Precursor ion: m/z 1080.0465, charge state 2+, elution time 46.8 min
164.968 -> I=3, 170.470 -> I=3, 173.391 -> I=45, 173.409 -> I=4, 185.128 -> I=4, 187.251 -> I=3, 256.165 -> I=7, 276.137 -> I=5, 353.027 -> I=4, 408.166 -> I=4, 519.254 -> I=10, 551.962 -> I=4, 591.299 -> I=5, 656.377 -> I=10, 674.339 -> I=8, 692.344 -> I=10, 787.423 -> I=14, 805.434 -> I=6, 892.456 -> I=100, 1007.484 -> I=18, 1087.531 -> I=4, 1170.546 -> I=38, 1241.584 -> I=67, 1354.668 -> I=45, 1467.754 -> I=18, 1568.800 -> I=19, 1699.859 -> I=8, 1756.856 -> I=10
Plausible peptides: {"ALAFGMTLIAYDPYISQER": "99%"}
Modified residues: none; Cleavages seen: 11 of 18; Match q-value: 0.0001; Source protein: D-3-phosphoglycerate dehydrogenase (serA, A0A0D8FW32); Location: 159-177; Protein's organism: Ferrimicrobium acidiphilum; Neutral mass: 2158.078 Da
Assigned peaks: [(892.456, "y7"), (1241.584, "y10"), (1354.668, "y11"), (1170.546, "y9"), (1568.800, "y13"), (1007.484, "y8"), (1467.754, "y12"), (787.423, "b8-H2O"), (1756.856, "y15"), (519.254, "y4"), (692.344, "b7"), (674.339, "b7-H2O"), (256.165, "b3"), (805.434, "b8"), (591.299, "b6"), (276.137, "int AFG"), (185.128, "b2")]

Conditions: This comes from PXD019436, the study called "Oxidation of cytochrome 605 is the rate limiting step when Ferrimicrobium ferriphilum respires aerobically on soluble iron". organism=Ferrimicrobium acidiphilum DSM 19497. Sample details: run type: fraction series; strain: DSM 19497; material: cells; fraction: basic reverse phase fraction 04. Digestion enzyme: trypsin. Fragmentation: HCD; instrument: Orbitrap Fusion.